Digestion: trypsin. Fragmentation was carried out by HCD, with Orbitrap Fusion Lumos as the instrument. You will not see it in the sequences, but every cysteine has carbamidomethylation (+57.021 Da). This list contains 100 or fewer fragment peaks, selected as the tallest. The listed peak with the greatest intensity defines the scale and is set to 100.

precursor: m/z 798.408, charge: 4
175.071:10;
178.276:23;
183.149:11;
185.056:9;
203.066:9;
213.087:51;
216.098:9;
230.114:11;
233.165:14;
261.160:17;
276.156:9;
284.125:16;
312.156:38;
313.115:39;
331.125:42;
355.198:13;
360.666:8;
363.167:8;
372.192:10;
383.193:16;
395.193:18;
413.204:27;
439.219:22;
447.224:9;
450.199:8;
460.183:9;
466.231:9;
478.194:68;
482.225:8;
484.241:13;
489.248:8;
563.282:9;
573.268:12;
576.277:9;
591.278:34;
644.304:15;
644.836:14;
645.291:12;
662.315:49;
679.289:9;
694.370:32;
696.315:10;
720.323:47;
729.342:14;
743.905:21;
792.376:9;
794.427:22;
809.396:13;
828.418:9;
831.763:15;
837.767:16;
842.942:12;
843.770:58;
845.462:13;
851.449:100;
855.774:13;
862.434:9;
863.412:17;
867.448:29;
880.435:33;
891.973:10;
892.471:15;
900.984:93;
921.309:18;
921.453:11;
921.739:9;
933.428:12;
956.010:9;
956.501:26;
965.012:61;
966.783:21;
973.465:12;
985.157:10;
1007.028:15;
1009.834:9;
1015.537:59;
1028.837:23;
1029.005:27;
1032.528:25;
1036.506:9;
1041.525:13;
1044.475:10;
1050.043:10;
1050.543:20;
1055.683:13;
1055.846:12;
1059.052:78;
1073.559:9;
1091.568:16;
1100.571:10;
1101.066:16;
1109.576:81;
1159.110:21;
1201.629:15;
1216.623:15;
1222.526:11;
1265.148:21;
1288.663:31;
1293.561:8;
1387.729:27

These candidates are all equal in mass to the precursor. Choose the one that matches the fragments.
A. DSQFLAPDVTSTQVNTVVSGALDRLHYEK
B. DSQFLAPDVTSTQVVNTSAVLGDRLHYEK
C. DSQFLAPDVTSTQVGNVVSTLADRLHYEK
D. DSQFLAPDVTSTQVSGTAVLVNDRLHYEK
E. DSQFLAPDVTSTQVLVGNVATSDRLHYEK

Chosen: A (DSQFLAPDVTSTQVNTVVSGALDRLHYEK). For the b and y ions, the match counts are 28 for A, 23 for B, 21 for C, 21 for D and 21 for E.

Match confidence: 99%
Fragment assignments: 276.156 is y2, 439.219 is y3, 576.277 is y4, 845.462 is y6, 1201.629 is y10, 1288.663 is y11, 644.836 is y11++, 1387.729 is y12, 694.370 is y12++, 743.905 is y13++, 794.427 is y14++, 851.449 is y15++, 900.984 is y16++, 965.012 is y17++, 1015.537 is y18++, 1059.052 is y19++, 1109.576 is y20++, 1159.110 is y21++, 1216.623 is y22++, 1265.148 is y23++, 843.770 is y23+++, 867.448 is y24+++, 203.066 is b2, 331.125 is b3, 478.194 is b4, 591.278 is b5, 662.315 is b6, 973.465 is b9, 842.942 is y15-NH3++, 891.973 is y16-H2O++, 892.471 is y16-NH3++, 956.010 is y17-H2O++, 956.501 is y17-NH3++, 1007.028 is y18-NH3++, 1050.043 is y19-H2O++, 1050.543 is y19-NH3++, 1100.571 is y20-H2O++, 1101.066 is y20-NH3++, 185.056 is b2-H2O, 313.115 is b3-H2O, 460.183 is b4-H2O, 573.268 is b5-H2O, 644.304 is b6-H2O, 645.291 is b6-NH3, 175.071 is a2, 450.199 is a4, 563.282 is a5, 213.087 is int PD, 216.098 is int SQ, 230.114 is int TQ, 233.165 is int FL-CO, 261.160 is int FL, 284.125 is int APD, 312.156 is int PDV, 363.167 is int SQF, 383.193 is int APDV, 413.204 is int PDVT